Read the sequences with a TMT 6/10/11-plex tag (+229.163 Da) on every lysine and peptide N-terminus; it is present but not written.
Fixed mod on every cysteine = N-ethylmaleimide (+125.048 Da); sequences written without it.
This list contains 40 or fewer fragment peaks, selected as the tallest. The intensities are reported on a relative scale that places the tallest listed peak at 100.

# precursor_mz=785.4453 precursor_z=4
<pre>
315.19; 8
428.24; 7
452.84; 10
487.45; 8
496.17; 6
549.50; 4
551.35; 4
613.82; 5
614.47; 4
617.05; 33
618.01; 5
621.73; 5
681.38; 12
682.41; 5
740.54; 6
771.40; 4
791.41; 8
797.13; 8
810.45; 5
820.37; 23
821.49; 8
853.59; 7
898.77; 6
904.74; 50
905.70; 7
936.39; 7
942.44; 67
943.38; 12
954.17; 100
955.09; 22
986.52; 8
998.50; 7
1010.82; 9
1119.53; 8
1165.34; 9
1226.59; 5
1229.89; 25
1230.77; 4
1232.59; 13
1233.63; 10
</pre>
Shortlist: {"ATFLQ[+0.9840]ISQIPQENSAIKEPGVLPAQ": 0.85}
Modifications: deamidation on Q5 | Calculated monoisotopic mass: 3137.7378 Da | Explained intensity: 49% | Protein: 1-acyl-sn-glycerol-3-phosphate acyltransferase beta (Agpat2, Q8K3K7) | Position in protein: 254-278 | Order not shown by the fragments: A1-Q5, S7-Q8, P10-I16, P19-V21, P23-Q25
Fragment matches:
m/z 315.19: y3
m/z 428.24: y4
m/z 452.84: b6++
m/z 617.05: b9++
m/z 681.38: y7
m/z 682.41: y7 isotope
m/z 791.41: b5
m/z 810.45: y8
m/z 954.17: y16++
m/z 986.52: b16++
m/z 1010.82: y17++
m/z 1119.53: b8
m/z 1165.34: b17++
m/z 1229.89: b18++
m/z 1232.59: b9
m/z 1233.63: b9 isotope

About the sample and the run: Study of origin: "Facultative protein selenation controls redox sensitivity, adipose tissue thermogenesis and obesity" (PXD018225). Biological source: Mus musculus. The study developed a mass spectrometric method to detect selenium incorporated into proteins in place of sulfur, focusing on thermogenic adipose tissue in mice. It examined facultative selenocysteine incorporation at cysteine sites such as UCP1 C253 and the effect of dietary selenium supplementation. Digestion: trypsin. Note that the data were acquired on LTQ Orbitrap Velos with CID fragmentation. Fragment tolerance: 0.5 m/z.